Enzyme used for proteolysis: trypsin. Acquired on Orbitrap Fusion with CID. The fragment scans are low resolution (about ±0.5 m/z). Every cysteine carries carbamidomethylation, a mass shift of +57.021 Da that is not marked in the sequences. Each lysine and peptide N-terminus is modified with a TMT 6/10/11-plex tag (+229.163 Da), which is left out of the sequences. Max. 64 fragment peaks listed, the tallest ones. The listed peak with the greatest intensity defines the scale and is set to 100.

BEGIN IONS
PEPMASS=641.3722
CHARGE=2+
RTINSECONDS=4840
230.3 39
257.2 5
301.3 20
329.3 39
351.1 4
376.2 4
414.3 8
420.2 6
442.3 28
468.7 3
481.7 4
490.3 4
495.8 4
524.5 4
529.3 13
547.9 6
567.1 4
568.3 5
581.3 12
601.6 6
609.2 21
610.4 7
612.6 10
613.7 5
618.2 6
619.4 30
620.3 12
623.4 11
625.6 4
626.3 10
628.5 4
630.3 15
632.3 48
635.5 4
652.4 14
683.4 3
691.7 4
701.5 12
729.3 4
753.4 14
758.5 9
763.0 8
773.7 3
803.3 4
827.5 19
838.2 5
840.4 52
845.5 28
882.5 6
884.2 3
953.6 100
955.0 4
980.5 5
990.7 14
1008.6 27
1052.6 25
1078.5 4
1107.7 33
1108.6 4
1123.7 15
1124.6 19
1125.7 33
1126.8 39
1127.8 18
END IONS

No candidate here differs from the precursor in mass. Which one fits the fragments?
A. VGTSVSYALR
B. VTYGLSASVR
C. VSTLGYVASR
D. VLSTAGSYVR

Best fit: D

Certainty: very high
Interpreted peaks: 581.3 is y5, 652.4 is y6, 753.4 is y7, 840.4 is y8, 953.6 is y9, 329.3 is b1, 442.3 is b2, 529.3 is b3, 701.5 is b5, 758.5 is b6, 845.5 is b7, 1008.6 is b8, 1107.7 is b9, 257.2 is y2-NH3, 420.2 is y3-NH3, 683.4 is b5-H2O, 827.5 is b7-H2O, 301.3 is a1, 414.3 is a2, 980.5 is a8, 632.3 is p-H2O++, 1108.6 is b9 iso1